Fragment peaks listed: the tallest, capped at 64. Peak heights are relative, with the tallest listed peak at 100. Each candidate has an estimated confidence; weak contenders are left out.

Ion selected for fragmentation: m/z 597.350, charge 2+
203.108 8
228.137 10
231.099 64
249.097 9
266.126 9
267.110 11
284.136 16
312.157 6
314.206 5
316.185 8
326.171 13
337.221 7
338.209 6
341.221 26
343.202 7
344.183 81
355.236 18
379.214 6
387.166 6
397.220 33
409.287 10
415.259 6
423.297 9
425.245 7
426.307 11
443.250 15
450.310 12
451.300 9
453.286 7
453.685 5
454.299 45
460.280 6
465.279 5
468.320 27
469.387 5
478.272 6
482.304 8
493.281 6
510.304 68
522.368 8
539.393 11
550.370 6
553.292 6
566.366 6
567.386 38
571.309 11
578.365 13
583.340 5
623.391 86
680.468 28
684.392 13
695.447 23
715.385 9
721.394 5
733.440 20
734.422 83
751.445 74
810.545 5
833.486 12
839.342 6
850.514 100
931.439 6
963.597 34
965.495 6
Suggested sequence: TEIVQLLLQH
Match confidence: 0.99
Molecular formula: C54H92N14O16
Theoretical neutral mass: 1192.6816 Da
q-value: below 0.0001
Protein match: Ankyrin-2 (ANK2, Q01484)
Protein positions: 510-519
Taxon: Homo sapiens
Precursor neutral mass: 1192.685 Da
Residues the ladder does not order: T1-E2, Q9-H10
Marked peaks:
ion	m/z
b2	231.10
y2-H2O	266.13
y2-NH3	267.11
y2	284.14
a3	316.19
b3-H2O	326.17
internal IVQ	341.22
b3	344.18
internal QLL	355.24
y3	397.22
a4	415.26
b4	443.25
internal QLLL	468.32
y8^2+	482.30
y4-NH3	493.28
y4	510.30
b5	571.31
y5	623.39
b6	684.39
y6-NH3	734.42
y6	751.45
y7-NH3	833.49
y7	850.51
y8	963.60

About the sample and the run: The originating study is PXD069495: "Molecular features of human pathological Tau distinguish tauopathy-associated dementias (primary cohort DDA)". Species of origin: Homo sapiens. Sample details: material: cerebral cortex; clinical group: chronic traumatic encephalopathy; extract: sarkosyl-insoluble fraction. The protein sample was treated with trypsin for digestion. Acquisition was done on timsTOF Pro.